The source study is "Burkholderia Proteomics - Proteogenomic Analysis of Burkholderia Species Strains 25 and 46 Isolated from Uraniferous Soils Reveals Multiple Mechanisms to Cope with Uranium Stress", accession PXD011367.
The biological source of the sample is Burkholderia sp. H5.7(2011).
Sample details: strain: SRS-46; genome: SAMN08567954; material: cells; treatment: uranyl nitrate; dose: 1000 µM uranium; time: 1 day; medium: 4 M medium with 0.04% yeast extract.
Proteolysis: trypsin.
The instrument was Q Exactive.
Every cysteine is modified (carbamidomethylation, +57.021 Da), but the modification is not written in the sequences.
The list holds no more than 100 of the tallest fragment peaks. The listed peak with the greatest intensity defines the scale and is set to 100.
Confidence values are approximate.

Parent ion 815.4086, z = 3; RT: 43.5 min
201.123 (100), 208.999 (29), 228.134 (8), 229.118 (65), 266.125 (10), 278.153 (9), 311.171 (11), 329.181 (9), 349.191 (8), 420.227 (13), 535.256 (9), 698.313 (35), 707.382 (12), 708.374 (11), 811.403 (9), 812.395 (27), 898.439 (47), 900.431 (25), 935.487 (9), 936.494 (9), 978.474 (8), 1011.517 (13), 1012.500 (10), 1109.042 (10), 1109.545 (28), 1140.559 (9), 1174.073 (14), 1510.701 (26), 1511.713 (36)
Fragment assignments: a2 = 201.123, int(GGL) = 228.134, b2 = 229.118, int(HQ) = 266.125, y2 = 278.153, int(QLS-18) = 311.171, int(QLS) = 329.181, y3 = 349.191, y4 = 420.227, y5 = 535.256, y6 = 698.313, y7 = 811.403, y8 = 898.439, b9 = 935.487, b9 isotope = 936.494, y9 = 1011.517, b22-18^2+ = 1140.559
Proposed sequence: VEGGLTIHQPSGEQLSIYDAAMK (0.90)
PTMs: none; Precursor mass error: -0.6 ppm; Share of listed intensity explained: 61%; Cleavages seen: 10 of 22; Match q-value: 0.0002; Residues whose order the peaks leave open: V1-E2, G3-Q9, P10-Q14, M22-K23